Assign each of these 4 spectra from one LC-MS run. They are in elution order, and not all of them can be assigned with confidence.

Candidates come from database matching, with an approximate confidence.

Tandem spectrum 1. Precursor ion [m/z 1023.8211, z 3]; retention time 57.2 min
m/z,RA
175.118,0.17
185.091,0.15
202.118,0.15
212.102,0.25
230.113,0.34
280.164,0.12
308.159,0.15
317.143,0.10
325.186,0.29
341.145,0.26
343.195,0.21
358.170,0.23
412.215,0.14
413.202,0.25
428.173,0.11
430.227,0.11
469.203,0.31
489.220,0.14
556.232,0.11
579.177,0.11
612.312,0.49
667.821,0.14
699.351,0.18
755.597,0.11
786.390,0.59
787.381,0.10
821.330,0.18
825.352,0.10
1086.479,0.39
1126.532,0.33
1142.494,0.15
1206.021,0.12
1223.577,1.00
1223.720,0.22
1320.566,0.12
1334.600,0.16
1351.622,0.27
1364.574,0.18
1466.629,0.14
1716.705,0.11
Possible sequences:
1) QTLSPDQQPTAWSYDQPPKDSPLGPC[+57.0215]R (prob. 0.90)
Chemical formula: C133H201N37O45S
Monoisotopic mass: 3068.4298 Da
Protein: Phosphatidylinositol 3,4,5-trisphosphate 5-phosphatase 1 (INPP5D, Q92835)
Measured neutral mass: 3068.441 Da
Stretches of unproven order: Q1-T2, P5-Q16, P17-D20, P22-L23, G24-C26
Matched peaks: 175.118 y1; 202.118 a2; 212.102 b2-H2O; 230.113 b2; 325.186 b3-H2O; 341.145 internal PDQ; 343.195 b3; 412.215 b4-H2O; 413.202 b4-NH3; 428.173 internal SPDQ; 430.227 b4; 469.203 internal PDQQ; 489.220 y4; 612.312 y11++; 667.821 y12-NH3++; 699.351 y6; 786.390 y7

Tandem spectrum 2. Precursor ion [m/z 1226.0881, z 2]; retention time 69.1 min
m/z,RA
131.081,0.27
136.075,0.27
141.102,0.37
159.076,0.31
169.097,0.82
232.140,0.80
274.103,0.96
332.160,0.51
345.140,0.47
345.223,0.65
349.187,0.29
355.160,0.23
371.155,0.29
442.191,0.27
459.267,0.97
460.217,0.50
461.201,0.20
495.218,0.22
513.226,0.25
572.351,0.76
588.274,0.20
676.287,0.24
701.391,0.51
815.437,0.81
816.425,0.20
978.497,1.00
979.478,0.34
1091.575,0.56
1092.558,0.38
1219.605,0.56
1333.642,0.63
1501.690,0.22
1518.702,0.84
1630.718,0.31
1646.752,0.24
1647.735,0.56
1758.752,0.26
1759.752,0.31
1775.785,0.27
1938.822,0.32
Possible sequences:
1) SADAPAYQQ[+0.9840]GQNQLYNELNLGR (prob. 0.35)
2) SADAPAYQQGQNQLYNELNLGR with an M+1 precursor (prob. 0.25)
3) SADAPAYQ[+0.9840]QGQNQLYNELNLGR (prob. 0.25)
Protein: T-cell surface glycoprotein CD3 zeta chain (CD247, P20963)
Measured neutral mass: 2450.162 Da
Matched peaks for the first candidate: 131.081 a2; 136.075 Y immonium; 141.102 internal AP-CO; 159.076 b2; 169.097 internal AP; 232.140 y2; 274.103 b3; 332.160 internal PAY; 345.140 b4; 345.223 y3; 355.160 internal ADAP; 442.191 b5; 459.267 y4; 460.217 internal PAYQ; 495.218 b6-H2O; 513.226 b6; 572.351 y5; 676.287 b7; 701.391 y6; 815.437 y7; 978.497 y8; 1091.575 y9

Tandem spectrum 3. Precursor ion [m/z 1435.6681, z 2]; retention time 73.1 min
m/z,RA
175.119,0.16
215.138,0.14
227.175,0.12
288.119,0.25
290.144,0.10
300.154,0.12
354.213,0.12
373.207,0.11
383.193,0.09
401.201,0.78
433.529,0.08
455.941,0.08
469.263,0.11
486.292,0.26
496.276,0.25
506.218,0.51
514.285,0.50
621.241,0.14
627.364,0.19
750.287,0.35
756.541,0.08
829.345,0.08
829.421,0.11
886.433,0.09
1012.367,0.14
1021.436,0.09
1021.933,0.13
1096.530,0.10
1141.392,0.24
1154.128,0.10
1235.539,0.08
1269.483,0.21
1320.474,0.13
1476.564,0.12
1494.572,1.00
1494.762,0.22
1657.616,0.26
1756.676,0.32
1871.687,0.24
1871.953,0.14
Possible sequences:
1) ITADLLSN[+0.9840]GIDVYPQKEFDEDSEDR (prob. 0.99)
Chemical formula: C123H188N30O49
Monoisotopic mass: 2869.3141 Da
Protein: Septin-9 (SEPTIN9, Q9UHD8)
Measured neutral mass: 2869.322 Da
Stretches of unproven order: I1-T2, A3-D4, S7-N8, I10-V12, Y13-E17, F18-D19, S22-E23
Matched peaks: 175.119 y1; 215.138 b2; 227.175 internal LL; 288.119 internal TAD; 290.144 y2; 300.154 internal ADL; 354.213 internal PQK; 373.207 a4; 383.193 b4-H2O; 401.201 b4; 486.292 a5; 496.276 b5-H2O; 506.218 y4; 514.285 b5; 621.241 y5; 627.364 b6; 750.287 y6; 829.345 y13++; 829.421 b8; 886.433 b9; 1012.367 y8; 1021.436 y17++; 1021.933 y17++ M+1; 1096.530 b11-H2O; 1235.539 y21++

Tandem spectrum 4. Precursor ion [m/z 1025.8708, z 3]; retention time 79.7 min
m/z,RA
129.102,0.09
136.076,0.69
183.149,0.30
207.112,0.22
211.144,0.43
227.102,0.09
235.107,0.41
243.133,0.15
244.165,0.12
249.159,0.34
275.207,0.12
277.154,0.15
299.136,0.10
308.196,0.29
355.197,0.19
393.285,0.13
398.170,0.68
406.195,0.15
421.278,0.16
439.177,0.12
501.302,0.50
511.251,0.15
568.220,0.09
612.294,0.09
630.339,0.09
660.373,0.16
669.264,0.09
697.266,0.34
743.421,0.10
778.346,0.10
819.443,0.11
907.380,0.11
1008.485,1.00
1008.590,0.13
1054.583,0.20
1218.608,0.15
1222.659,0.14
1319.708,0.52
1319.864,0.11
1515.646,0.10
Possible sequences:
1) AYYLEPLPLPPEDEEPPAPTLLEPEKK (prob. 0.90)
Chemical formula: C144H219N29O45
Monoisotopic mass: 3074.5740 Da
Protein: Mediator of RNA polymerase II transcription subunit 12 (MED12, Q93074)
Measured neutral mass: 3074.591 Da
Stretches of unproven order: A1-Y2, E5-E15, P16-L21, P24-E25
Matched peaks: 129.102 y1-H2O; 136.076 Y immonium; 207.112 a2; 235.107 b2; 275.207 y2; 308.196 internal PLP; 355.197 internal PEK; 398.170 b3; 406.195 internal YLE; 421.278 internal PLPL; 439.177 internal PPED; 501.302 y4; 511.251 b4; 568.220 internal PPEDE; 630.339 y5; 660.373 y12++; 697.266 internal PPEDEE; 743.421 y6

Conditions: The sample was taken from Homo sapiens. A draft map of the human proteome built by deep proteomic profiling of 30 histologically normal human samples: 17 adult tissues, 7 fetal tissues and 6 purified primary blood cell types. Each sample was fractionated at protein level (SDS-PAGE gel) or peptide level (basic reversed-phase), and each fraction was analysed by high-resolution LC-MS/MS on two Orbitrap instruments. Conditions of this sample: clinical group: histologically normal; time: adult; material: CD8+ T cells; extract: basic reversed-phase peptide fractionation; method: basic reversed-phase fractionation, LTQ Orbitrap Elite; fraction: 10. Protein digestion was performed with trypsin. The peptide ions were fragmented by HCD.